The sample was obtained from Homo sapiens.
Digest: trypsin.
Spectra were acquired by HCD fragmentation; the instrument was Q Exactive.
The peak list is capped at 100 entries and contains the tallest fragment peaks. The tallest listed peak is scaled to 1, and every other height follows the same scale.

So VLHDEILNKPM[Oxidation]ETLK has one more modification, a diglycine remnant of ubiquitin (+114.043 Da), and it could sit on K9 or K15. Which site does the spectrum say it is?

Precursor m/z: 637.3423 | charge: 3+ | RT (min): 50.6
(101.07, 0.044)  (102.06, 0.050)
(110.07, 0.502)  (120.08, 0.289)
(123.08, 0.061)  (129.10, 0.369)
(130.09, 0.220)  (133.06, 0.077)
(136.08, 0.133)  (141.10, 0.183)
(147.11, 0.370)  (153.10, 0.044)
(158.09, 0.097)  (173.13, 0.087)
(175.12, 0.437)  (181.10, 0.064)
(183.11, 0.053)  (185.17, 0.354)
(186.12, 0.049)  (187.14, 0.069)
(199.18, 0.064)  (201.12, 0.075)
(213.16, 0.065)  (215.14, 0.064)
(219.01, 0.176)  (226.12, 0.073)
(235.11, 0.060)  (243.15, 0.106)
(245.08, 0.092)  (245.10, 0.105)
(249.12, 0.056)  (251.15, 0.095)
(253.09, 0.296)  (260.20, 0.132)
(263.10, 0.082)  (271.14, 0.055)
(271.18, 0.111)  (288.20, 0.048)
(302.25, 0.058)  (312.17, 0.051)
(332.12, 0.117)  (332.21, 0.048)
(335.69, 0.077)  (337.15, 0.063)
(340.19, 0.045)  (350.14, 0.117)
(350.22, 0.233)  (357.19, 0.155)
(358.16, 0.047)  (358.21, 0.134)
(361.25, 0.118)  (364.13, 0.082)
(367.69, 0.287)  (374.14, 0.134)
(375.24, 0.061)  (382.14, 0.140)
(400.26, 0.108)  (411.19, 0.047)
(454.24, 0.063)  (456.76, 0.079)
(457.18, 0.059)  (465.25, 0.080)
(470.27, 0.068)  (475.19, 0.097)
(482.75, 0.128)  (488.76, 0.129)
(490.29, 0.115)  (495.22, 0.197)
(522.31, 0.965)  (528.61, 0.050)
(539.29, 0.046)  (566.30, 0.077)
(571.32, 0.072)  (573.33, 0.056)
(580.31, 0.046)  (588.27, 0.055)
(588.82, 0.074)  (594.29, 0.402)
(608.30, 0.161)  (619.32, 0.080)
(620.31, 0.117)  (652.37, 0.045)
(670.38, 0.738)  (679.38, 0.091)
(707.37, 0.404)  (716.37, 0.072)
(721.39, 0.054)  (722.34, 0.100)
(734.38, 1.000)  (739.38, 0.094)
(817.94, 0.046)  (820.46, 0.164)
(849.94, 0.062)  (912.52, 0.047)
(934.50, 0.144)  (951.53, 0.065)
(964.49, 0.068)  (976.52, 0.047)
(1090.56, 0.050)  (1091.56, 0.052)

The modification is assigned to K9: VLHDEILNK[GG]PM[Oxidation]ETLK. With the modification on K9 there is a fit to y1 at 147.11, y6^2 at 367.69 and y6 at 734.38; with it on K15 there is not.

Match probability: 99%
Ion assignments:
* 734.38 = y6
* 670.38 = y6-CH4SO
* 110.07 = Imm-H
* 707.37 = b6
* 594.29 = b5
* 147.11 = y1
* 129.10 = y1-H2O
* 185.17 = a2
* 367.69 = y6^2
* 350.22 = b3
* 130.09 = y1-NH3
* 495.22 = internal-LHDE
* 820.46 = b7
* 934.50 = b8
* 382.14 = internal-HDE
* 374.14 = internal-PM[Oxidation]E
* 260.20 = y2
* 488.76 = y7^2
* 361.25 = y3
* 490.29 = y4
* 475.19 = internal-PM[Oxidation]ET
* 679.38 = a6
* 364.13 = internal-HDE-H2O
* 619.32 = y5-H2O
* 465.25 = b4
* 456.76 = y7-CH4SO^2
* 335.69 = y6-CH4SO^2
* 588.82 = b9^2
* 716.37 = y6-H2O
* 470.27 = internal-LNK[GG]
* 213.16 = b2
* 573.33 = y5-CH4SO
* 588.27 = internal-PM[Oxidation]ETL
* 1091.56 = y8 iso1
* 1090.56 = y8
* 102.06 = Imm-E
* 332.21 = b3-H2O
* 912.52 = y7-CH4SO
* 976.52 = y7
* 580.31 = b9-NH3^2